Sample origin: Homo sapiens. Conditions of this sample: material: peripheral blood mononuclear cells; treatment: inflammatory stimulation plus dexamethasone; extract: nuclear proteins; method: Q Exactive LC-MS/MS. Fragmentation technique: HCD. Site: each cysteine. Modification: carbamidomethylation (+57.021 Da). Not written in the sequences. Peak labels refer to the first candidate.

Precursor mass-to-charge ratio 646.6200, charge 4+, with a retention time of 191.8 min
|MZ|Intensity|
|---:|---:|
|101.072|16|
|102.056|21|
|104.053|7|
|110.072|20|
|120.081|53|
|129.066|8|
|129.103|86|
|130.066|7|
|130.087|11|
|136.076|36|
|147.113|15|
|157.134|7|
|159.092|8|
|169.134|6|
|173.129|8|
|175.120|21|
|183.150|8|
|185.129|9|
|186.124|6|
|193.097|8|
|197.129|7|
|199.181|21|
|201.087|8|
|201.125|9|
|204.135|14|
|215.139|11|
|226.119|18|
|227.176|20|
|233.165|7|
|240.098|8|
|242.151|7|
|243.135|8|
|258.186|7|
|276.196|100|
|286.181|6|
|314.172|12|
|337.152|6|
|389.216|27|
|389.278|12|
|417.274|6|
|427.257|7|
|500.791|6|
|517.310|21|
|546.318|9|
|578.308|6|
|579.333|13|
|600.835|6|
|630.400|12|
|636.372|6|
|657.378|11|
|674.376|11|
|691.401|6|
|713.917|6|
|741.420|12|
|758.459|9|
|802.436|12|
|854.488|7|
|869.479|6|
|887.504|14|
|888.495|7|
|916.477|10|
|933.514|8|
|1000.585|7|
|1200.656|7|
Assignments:
129.103 y1-H2O
120.081 imm(F)
389.216 y4
102.056 imm(E)
517.310 y5
101.072 imm(Q)
147.113 y1
204.135 y2
887.504 y8
579.333 b9++
630.400 y6
741.420 y7-NH3
802.436 b6
314.172 LAE internal
657.378 y12++
130.087 y1-NH3
916.477 b7
758.459 y7
1000.585 y9
1200.656 y11
427.257 LLAE internal
600.835 y11++
713.917 y13++
186.124 y2-H2O
869.479 y8-H2O
500.791 y9++
Candidates, best first:
1. RFLEQQNKILLAELEQLKGQGK, probability 0.99
Modifications: none
Chemical formula: C115H195N33O34
Matched intensity: 47%
Bonds covered: 13 of 21
Protein: Vimentin (VIM, P08670)
Location: 122-143
Species: Homo sapiens
Neutral mass: 2582.451 Da